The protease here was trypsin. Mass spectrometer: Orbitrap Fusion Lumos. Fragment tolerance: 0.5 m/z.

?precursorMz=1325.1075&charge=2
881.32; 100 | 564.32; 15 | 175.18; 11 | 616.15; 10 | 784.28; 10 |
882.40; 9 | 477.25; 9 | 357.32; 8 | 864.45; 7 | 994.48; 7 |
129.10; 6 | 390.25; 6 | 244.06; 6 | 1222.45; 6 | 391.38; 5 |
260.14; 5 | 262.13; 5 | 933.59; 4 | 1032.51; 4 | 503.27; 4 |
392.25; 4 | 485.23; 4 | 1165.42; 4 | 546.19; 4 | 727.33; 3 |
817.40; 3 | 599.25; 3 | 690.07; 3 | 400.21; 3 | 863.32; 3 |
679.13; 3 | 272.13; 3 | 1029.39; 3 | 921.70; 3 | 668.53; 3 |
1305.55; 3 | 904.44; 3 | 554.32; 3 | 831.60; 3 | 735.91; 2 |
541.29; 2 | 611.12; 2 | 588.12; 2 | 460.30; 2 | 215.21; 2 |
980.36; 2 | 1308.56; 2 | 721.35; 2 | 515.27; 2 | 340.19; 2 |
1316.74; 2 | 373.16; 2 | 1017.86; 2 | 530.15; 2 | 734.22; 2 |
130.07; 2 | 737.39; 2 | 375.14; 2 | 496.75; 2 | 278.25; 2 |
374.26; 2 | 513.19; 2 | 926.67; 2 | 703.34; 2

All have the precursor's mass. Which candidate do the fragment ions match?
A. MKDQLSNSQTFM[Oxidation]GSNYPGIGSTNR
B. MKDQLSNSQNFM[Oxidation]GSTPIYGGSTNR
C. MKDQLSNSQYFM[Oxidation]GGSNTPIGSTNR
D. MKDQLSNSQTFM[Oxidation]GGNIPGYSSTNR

MKDQLSNSQTFM[Oxidation]GGNIPGYSSTNR, option D.

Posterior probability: 99%
What each peak is: 175.18 -> y1 | 260.14 -> b2 | 272.13 -> y2-17 | 357.32 -> b3-18 | 373.16 -> y3-17 | 375.14 -> b3 | 390.25 -> y3 | 460.30 -> y4-17 | 477.25 -> y4 | 485.23 -> b4-18 | 503.27 -> b4 | 546.19 -> y5-18 | 564.32 -> y5 | 599.25 -> b5-17 | 616.15 -> b5 | 703.34 -> b6 | 727.33 -> y6 | 784.28 -> y7 | 817.40 -> b7 | 863.32 -> y8-18 | 881.32 -> y8 | 882.40 -> y8 iso1 | 904.44 -> b8 | 994.48 -> y9 | 1032.51 -> b9 | 1165.42 -> y11 | 1222.45 -> y12